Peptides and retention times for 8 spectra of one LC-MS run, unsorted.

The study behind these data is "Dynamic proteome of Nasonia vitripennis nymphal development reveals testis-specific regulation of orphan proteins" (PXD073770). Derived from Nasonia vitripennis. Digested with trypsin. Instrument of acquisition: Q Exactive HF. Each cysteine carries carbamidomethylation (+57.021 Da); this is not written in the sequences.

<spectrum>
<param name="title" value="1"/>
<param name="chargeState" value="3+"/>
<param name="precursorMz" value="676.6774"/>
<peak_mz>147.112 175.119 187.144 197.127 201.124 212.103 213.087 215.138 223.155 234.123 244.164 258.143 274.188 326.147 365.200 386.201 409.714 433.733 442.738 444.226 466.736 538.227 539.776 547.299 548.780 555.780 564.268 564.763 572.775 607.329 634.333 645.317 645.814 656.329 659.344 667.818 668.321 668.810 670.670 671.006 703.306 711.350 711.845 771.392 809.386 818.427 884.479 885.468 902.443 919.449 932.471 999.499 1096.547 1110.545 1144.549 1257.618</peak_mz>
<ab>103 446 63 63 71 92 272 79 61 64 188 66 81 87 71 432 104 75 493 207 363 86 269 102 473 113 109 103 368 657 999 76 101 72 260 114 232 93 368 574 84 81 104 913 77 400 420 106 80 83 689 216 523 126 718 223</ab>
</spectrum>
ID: AHRLEPNNPDLHSCLVR
Est. probability: 0.99
Annotation: y1 (175.119); y2 (274.188); y4 (547.299); y5 (634.333); y6 (771.392); y6^2 (386.201); y7 (884.479); y7^2 (442.738); y8 (999.499); y9 (1096.547); y9^2 (548.780); y12^2 (711.350); b3 (365.200); b5 (607.329); b7 (818.427); b7^2 (409.714); b8 (932.471); b8^2 (466.736); b10 (1144.549); b10^2 (572.775); b11 (1257.618); y7-H2O^2 (433.733); y9-H2O^2 (539.776); b10-NH3^2 (564.268); p-H2O^3 (670.670); p-NH3^3 (671.006); internal PN (212.103); internal PD (213.087); internal PNN (326.147); internal PNNPD (538.227); y12^2 13C (711.845)
Recorded at 30.0 min

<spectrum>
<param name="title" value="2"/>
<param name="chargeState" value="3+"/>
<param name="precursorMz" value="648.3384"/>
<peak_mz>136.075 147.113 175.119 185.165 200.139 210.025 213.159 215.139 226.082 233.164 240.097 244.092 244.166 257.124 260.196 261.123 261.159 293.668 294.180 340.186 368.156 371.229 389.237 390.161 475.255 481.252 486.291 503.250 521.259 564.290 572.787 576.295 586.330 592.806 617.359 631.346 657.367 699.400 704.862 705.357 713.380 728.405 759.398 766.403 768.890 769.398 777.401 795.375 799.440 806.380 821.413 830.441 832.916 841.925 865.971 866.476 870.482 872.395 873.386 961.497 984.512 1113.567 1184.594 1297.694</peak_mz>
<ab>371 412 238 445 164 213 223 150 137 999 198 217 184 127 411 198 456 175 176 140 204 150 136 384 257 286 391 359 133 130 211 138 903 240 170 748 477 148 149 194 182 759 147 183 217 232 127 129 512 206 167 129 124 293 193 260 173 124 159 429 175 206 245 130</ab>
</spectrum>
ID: FLEQQLAENAAAAPARDK
Est. probability: 0.99
Annotation: y1 (147.113); y5 (586.330); y5^2 (293.668); y6 (657.367); y7 (728.405); y8 (799.440); y9 (870.482); y10 (984.512); y11 (1113.567); y12 (1184.594); y12^2 (592.806); y13 (1297.694); y14^2 (713.380); y15^2 (777.401); y16^2 (841.925); b2 (261.159); b6 (759.398); b7 (830.441); y14-NH3^2 (704.862); y15-NH3^2 (768.890); b16-NH3^2 (832.916); a2 (233.164); internal EN-H2O (226.082); internal EN (244.092); internal QQ (257.124); y14-NH3^2 13C (705.357); y15-NH3^2 13C (769.398)
Recorded at 47.6 min

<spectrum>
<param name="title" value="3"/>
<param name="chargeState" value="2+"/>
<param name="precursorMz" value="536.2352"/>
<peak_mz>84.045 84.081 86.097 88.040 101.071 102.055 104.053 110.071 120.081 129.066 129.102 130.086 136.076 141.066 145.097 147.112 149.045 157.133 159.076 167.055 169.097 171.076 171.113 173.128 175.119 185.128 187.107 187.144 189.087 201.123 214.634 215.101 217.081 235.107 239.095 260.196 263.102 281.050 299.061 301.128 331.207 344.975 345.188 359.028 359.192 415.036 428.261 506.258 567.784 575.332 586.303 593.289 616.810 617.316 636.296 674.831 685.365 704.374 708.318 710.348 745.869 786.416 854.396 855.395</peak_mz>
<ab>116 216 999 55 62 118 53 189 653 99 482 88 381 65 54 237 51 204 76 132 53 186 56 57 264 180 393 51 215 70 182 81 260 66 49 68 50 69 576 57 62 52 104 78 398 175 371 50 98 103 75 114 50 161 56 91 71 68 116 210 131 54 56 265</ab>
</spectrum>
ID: TDFDSFPDK
Est. probability: 0.99
Annotation: y1 (147.112); y3 (359.192); y4 (506.258); y5 (593.289); y6 (708.318); b2 (217.081); y1-H2O (129.102); y1-NH3 (130.086); a2 (189.087); imm K-NH3 (84.081); imm D (88.040); imm F (120.081)
Recorded at 46.4 min

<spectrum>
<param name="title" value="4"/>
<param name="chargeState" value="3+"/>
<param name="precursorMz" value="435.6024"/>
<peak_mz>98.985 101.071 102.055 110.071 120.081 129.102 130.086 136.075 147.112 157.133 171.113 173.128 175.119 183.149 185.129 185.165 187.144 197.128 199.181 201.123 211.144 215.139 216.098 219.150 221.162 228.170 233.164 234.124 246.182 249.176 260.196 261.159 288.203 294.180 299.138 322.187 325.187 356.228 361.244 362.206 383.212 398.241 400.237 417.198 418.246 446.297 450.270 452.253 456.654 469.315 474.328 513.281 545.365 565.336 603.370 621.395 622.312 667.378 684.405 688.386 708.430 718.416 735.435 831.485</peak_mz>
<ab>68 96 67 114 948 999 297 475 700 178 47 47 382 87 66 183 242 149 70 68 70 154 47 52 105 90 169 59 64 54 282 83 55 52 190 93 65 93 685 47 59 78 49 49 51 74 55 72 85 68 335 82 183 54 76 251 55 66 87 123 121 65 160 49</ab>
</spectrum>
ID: VKQLTNFITLK
Est. probability: 0.99
Annotation: y1 (147.112); y2 (260.196); y3 (361.244); y4 (474.328); y5 (621.395); y6 (735.435); y10^2 (603.370); b2 (228.170); b3 (356.228); b4 (469.315); b6 (684.405); y1-H2O (129.102); y1-NH3 (130.086); y6-NH3 (718.416); b2-NH3 (211.144); b6-NH3 (667.378); internal LT-CO (187.144); internal LT-H2O (197.128); internal LT (215.139); internal TN (216.098); internal FI-CO (233.164); internal FI (261.159); internal FIT (362.206); imm Q (101.071); imm F (120.081)
Recorded at 54.7 min

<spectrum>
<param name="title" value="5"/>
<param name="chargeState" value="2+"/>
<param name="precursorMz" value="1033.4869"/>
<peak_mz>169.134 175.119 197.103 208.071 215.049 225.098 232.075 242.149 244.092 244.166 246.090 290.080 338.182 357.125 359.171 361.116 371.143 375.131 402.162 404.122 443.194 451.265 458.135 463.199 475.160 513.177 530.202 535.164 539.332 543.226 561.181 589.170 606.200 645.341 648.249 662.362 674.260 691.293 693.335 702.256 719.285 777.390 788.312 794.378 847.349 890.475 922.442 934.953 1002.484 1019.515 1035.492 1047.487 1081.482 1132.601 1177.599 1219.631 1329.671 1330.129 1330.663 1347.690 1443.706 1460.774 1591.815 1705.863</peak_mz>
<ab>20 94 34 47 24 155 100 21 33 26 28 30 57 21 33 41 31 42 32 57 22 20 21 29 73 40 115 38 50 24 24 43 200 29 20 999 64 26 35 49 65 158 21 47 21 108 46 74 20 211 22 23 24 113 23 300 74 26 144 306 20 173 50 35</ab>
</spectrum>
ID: ACENMIQSLELDPNLYR
Est. probability: 0.99
Annotation: y1 (175.119); y2 (338.182); y3 (451.265); y5 (662.362); y6 (777.390); y7 (890.475); y8 (1019.515); y9 (1132.601); y10 (1219.631); y11 (1347.690); y12 (1460.774); y13 (1591.815); y14 (1705.863); b2 (232.075); b3 (361.116); b4 (475.160); b5 (606.200); b6 (719.285); b7 (847.349); y5-NH3 (645.341); y8-NH3 (1002.484); y11-H2O (1329.671); y11-NH3 (1330.663); b4-NH3 (458.135); b5-NH3 (589.170); b6-NH3 (702.256); a6 (691.293); internal IQ (242.149); internal EN (244.092); internal NM (246.090); internal CE (290.080); internal ENM-H2O (357.125); internal ENM (375.131); internal CEN (404.122); internal CENM (535.164)
Recorded at 81.4 min

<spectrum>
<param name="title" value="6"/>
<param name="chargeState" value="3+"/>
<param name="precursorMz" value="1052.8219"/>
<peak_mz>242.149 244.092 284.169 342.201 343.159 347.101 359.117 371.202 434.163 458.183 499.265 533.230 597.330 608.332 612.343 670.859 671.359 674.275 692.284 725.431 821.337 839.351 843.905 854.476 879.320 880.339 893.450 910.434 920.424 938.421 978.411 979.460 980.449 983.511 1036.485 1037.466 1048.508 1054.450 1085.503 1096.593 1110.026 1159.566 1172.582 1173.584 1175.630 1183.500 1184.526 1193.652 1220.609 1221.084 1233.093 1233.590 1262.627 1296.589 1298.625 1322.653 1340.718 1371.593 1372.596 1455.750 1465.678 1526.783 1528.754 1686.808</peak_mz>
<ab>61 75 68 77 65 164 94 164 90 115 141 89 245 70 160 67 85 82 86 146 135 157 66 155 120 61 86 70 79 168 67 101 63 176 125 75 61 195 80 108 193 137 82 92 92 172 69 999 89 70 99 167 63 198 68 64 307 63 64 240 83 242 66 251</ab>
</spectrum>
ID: VGGEDSFFVFNGDVCADFPLEELLQSHK
Est. probability: 0.99
Annotation: y2 (284.169); y3 (371.202); y4 (499.265); y5 (612.343); y6 (725.431); y7 (854.476); y8 (983.511); y9 (1096.593); y10 (1193.652); y10^2 (597.330); y11 (1340.718); y11^2 (670.859); y12 (1455.750); y13 (1526.783); y14 (1686.808); y14^2 (843.905); y15^2 (893.450); y17^2 (979.460); y18^2 (1036.485); y19^2 (1110.026); y20^2 (1159.566); y21^2 (1233.093); b4 (343.159); b5 (458.183); b7 (692.284); b8 (839.351); b9 (938.421); b10 (1085.503); b13 (1371.593); y10-H2O (1175.630); b7-H2O (674.275); b8-H2O (821.337); b9-H2O (920.424); internal LQ (242.149); internal GGE (244.092); internal CAD (347.101); internal GGED (359.117); internal FNGD (434.163); y11^2 13C (671.359); y21^2 13C (1233.590); b13 13C (1372.596)
Recorded at 88.8 min

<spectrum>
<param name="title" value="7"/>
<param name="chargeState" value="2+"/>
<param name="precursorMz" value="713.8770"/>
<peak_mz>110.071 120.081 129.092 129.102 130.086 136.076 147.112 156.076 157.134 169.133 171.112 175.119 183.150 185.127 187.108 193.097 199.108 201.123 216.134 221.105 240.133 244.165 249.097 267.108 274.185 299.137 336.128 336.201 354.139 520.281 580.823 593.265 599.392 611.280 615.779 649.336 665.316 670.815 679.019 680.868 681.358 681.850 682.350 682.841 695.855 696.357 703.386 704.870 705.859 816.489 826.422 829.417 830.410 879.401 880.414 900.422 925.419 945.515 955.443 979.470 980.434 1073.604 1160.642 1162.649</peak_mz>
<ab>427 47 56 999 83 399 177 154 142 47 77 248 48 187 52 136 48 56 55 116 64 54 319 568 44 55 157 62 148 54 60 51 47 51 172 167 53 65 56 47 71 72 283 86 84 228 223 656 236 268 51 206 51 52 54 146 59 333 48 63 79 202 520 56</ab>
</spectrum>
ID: EHSKELAMNLVR
Est. probability: 0.99
Annotation: y1 (175.119); y2 (274.185); y6 (703.386); y8 (945.515); y9 (1073.604); y10 (1160.642); y10^2 (580.823); b2 (267.108); b3 (354.139); b5 (611.280); b2-H2O (249.097); b3-H2O (336.128); b5-H2O (593.265); p-H2O^2 (704.870); internal LA-CO (157.134); internal LA (185.127); internal SK (216.134); imm H (110.071)
Recorded at 32.2 min

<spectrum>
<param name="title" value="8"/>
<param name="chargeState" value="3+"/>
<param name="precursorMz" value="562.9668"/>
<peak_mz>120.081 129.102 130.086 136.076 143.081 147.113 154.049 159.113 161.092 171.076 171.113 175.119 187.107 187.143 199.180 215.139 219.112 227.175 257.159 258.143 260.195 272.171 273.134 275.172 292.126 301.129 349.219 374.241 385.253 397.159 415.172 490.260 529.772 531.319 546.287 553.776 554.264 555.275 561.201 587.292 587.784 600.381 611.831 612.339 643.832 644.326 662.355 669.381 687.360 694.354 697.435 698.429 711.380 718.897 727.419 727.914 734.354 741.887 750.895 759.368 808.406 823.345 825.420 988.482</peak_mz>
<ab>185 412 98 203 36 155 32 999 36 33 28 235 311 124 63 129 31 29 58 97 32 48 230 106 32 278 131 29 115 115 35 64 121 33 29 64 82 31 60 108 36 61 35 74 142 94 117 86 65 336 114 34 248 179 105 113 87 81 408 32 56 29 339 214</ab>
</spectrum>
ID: SVITLDGNKM[Oxidation]THVQK
Est. probability: 0.99
Annotation: y1 (147.113); y2 (275.172); y3 (374.241); y5 (612.339); y6 (759.368); y9^2 (529.772); y10^2 (587.292); y11^2 (643.832); y12^2 (694.354); y13^2 (750.895); b2 (187.107); y1-H2O (129.102); y1-NH3 (130.086); y2-H2O (257.159); y2-NH3 (258.143); y11-CH4SO^2 (611.831); y12-CH4SO^2 (662.355); y13-CH4SO^2 (718.897); y13-H2O^2 (741.887); a2 (159.113)
Recorded at 23.1 min